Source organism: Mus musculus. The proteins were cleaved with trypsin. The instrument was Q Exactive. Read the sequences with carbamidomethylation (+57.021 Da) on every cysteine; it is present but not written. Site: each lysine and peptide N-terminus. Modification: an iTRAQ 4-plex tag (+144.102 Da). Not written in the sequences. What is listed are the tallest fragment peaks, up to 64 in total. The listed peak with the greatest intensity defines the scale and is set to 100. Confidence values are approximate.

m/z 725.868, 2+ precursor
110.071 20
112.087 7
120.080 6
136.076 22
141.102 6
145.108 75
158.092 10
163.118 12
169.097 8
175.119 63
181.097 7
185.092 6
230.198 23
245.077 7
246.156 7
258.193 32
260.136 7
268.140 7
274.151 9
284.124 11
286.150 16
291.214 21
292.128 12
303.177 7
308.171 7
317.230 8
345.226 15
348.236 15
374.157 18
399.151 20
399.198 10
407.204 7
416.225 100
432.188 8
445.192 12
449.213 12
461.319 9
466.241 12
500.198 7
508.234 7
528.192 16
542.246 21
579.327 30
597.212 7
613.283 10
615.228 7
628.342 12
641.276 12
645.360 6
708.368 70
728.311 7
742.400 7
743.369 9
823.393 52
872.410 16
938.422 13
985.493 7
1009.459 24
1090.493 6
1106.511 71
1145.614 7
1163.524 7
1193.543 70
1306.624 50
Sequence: LSPADDELYQR
Certainty: confident
Modifications: only the fixed ones; Molecular formula: C60[13C]3H99N16[15N]O22; Monoisotopic mass: 1449.7222 Da; Backbone bonds with an ion: 10 of 10; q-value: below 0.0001; Protein match: NADH dehydrogenase [ubiquinone] 1 alpha subcomplex assembly factor 3 (Ndufaf3, Q9JKL4); Position in protein: 35-45; Order taken from the database: none
Peak identities: y1 = 175.12, y2 = 303.18, y3 = 466.24, y4 = 579.33, y5 = 708.37, y6 = 823.39, y7 = 938.42, y8 = 1009.46, y9 = 1106.51, y10 = 1193.54, b1 = 258.19, b2 = 345.23, b5 = 628.34, b6 = 743.37, b7 = 872.41, b8 = 985.49, y1-NH3 = 158.09, y2-NH3 = 286.15, y3-NH3 = 449.21, a1 = 230.20, a2 = 317.23, PA-CO internal = 141.10, PA internal = 169.10, SP internal = 185.09, DE internal = 245.08, PAD internal = 284.12, YQ internal = 292.13, PADD internal = 399.15, PADDE internal = 528.19, PADDEL internal = 641.28, imm(R-NH3) = 112.09, imm(Y) = 136.08, whole tag = 145.11